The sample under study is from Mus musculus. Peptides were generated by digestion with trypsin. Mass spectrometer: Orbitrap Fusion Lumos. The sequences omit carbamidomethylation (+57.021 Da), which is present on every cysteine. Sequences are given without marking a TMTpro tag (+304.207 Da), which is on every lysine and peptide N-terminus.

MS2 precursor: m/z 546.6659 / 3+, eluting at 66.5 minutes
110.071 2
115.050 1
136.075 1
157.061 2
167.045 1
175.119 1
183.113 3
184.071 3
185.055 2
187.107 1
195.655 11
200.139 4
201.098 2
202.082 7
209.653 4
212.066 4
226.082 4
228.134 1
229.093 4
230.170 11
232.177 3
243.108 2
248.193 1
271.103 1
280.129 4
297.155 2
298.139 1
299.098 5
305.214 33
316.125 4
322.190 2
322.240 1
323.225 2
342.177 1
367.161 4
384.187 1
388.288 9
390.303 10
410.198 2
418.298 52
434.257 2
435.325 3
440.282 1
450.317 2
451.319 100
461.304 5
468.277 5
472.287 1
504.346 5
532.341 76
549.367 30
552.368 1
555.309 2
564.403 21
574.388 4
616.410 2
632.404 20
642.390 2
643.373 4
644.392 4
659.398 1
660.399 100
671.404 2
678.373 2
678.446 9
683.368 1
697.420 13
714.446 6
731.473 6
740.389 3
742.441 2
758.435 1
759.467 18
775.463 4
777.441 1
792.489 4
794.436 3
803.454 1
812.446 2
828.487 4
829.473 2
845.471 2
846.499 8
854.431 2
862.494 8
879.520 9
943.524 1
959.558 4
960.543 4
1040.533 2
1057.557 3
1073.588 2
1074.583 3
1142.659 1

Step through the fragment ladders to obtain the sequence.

Given a precursor m/z of 546.6659 and a charge of 3+, the neutral mass equals 1636.976 Da.

We read the y series from the C-terminus, starting from water plus a proton (19.018):
y1 451.319: +432.301 = K(+304.21)
y2 564.403: +113.084 = L/I
y3 678.446: +114.043 = N
y4 792.489: +114.043 = N
y5 879.520: +87.031 = S
Taking the last y ion from MH+ leaves 758.46 = a gap, left open

Reading the b ions from the N-terminus, with a proton (1.007) as the start:
b1 418.298: +417.291 = L/I with the terminal +304.21
b2 532.341: +114.043 = N
b3 660.399: +128.058 = Q
b4 759.467: +99.068 = V
b5 846.499: +87.032 = S
b6 960.543: +114.044 = N
b7 1074.583: +114.040 = N
Gap from the last b ion to MH+ - H2O: 545.39 = maybe K(+304.21) + L/I; order not shown

The spectrum matches LNQVSNNIK, whose calculated mass is 1636.976 Da. Telling L from I takes more than these masses.

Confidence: 0.99
Peak annotations: {"184.071": "internal-SN-18", "187.107": "internal-VS", "200.139": "internal-QV-28", "201.098": "internal-NN-28", "202.082": "internal-SN", "228.134": "internal-QV", "229.093": "internal-NN", "243.108": "internal-NQ", "305.214": "tag ion", "316.125": "internal-SNN", "342.177": "internal-NQV", "390.303": "a1", "418.298": "b1", "451.319": "y1", "504.346": "a2", "532.341": "b2", "564.403": "y2", "632.404": "a3", "642.390": "b3-18", "643.373": "b3-17", "660.399": "b3", "678.446": "y3", "731.473": "a4", "742.441": "b4-17", "759.467": "b4", "775.463": "y4-17", "792.489": "y4", "828.487": "b5-18", "829.473": "b5-17", "846.499": "b5", "862.494": "y5-17", "879.520": "y5", "943.524": "b6-17", "960.543": "b6", "1057.557": "b7-17", "1074.583": "b7"}